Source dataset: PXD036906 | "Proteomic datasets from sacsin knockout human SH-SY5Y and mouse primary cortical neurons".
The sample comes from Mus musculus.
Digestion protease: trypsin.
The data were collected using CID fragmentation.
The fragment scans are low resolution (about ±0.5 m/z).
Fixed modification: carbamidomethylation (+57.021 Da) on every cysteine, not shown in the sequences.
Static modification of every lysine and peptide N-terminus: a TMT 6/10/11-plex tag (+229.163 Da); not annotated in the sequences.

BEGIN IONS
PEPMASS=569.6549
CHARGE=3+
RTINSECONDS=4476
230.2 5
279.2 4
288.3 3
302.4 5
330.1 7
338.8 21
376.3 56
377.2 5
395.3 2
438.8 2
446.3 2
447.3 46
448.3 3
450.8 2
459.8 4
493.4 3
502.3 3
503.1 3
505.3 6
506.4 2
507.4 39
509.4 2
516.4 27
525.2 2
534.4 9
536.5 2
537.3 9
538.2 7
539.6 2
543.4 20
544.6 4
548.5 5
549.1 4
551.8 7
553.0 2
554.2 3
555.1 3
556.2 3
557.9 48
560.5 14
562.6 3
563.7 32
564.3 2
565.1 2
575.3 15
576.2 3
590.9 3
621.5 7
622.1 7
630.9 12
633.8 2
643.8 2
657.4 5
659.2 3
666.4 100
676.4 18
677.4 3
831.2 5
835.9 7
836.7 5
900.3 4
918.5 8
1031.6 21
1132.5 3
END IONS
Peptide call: VLNCDSITQAK - 99%
Mods: only the fixed ones | Chemical formula: C67[13C]8H129N17[15N]2O23S | Share of listed intensity explained: 70% | Cleavages seen: 5 of 10 | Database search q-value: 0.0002 | Protein match: Plexin-A3 (Plxna3, P70208) | Organism: Mus musculus | Precursor neutral mass: 1705.943 Da
Peak annotations: 666.4 -> b10^2; 376.3 -> y1; 557.9 -> b8-H2O^2; 447.3 -> y2; 507.4 -> b7-H2O^2; 563.7 -> p-H2O^3; 516.4 -> b7^2; 1031.6 -> b7; 338.8 -> y4^2; 676.4 -> y4; 575.3 -> y3; 630.9 -> b9^2; 918.5 -> b6; 377.2 -> y1 iso1; 459.8 -> b6^2; 448.3 -> y2 iso1; 576.2 -> y3 iso1; 1132.5 -> b8; 677.4 -> y4 iso1; 395.3 -> y5^2